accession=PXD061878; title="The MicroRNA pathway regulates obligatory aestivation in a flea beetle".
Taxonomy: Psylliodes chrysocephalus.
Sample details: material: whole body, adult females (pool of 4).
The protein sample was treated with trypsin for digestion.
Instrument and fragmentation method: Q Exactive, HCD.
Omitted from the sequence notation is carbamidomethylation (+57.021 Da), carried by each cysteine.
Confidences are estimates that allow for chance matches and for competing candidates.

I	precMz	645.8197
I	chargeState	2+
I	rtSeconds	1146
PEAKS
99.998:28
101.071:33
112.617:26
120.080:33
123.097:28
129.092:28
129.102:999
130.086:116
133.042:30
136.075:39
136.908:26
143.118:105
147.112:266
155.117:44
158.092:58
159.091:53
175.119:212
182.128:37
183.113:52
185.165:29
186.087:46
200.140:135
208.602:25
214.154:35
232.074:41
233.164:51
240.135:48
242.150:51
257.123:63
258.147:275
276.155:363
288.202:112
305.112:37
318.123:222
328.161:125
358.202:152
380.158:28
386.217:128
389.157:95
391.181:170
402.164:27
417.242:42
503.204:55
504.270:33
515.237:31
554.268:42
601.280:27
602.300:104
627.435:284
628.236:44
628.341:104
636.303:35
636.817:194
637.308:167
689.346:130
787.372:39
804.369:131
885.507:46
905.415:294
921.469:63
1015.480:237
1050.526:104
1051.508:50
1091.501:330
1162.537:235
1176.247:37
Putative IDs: {"KAWTDANIDEK": "99%"}
Modified residues: none | Mass error: -0.3 ppm | Matched intensity: 65% | Bond coverage: 9 of 10 | Species: Psylliodes chrysocephalus | Residues whose order the peaks leave open: A6-N7
Peak identities:
ion	m/z
y1-H2O	129.102
y1-NH3	130.086
y1	147.112
int AN-CO	158.092
Imm-W	159.091
b2-H2O	182.128
b2-NH3	183.113
int AN	186.087
b2	200.140
y2-H2O	258.147
y2	276.155
b6-H2O^2	328.161
b3	386.217
y3	391.181
int TDAN	402.164
y4	504.270
y5-NH3	601.280
b5	602.300
precursor-H2O^2	636.817
precursor-NH3^2	637.308
y6	689.346
b7	787.372
y7	804.369
y8	905.415
b9	1015.480
y9	1091.501
y10	1162.537